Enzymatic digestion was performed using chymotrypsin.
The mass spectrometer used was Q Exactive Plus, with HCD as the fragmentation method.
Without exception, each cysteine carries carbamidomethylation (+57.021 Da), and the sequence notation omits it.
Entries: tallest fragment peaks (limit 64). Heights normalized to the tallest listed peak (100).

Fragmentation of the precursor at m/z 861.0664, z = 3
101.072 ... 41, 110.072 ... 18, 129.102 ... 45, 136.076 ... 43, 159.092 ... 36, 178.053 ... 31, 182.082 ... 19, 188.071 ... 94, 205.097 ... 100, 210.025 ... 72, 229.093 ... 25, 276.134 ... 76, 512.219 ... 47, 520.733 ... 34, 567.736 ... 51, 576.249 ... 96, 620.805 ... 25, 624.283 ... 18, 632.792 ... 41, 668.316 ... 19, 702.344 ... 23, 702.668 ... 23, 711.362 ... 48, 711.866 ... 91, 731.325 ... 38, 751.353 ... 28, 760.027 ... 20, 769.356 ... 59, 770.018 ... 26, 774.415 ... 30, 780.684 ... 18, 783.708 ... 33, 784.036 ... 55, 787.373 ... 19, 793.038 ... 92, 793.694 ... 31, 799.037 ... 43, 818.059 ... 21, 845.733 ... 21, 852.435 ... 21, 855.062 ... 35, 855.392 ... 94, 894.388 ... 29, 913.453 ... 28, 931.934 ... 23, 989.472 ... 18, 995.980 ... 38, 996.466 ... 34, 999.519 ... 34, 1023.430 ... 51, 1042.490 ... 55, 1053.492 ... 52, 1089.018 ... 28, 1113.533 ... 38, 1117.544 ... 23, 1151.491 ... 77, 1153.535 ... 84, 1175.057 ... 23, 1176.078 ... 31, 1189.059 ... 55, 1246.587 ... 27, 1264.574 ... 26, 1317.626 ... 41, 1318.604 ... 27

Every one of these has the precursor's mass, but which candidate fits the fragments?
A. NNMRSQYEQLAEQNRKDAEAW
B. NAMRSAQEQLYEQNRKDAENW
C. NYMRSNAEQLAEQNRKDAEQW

Answer: A
b and y ion matches: 22 for A, 2 for B and 2 for C.

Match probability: 0.99
Fragment annotation: imm(Q) at 101.072, imm(Y) at 136.076, imm(W) at 159.092, y1 at 205.097, b2 at 229.093, y2 at 276.134, b8 2+ at 512.219, b9-NH3 2+ at 567.736, b9 2+ at 576.249, b10-NH3 2+ at 624.283, b10 2+ at 632.792, b11 2+ at 668.316, b6 at 731.325, prec-H2O 3+ at 855.062, prec-NH3 3+ at 855.392, b7 at 894.388, b15 2+ at 931.934, y8 at 989.472, b16 2+ at 995.980, b8 at 1023.430, b17 2+ at 1053.492, b18 2+ at 1089.018, y9 at 1117.544, b9 at 1151.491, b19 2+ at 1153.535, b20 2+ at 1189.059, y10 at 1246.587, b10 at 1264.574, y11 at 1317.626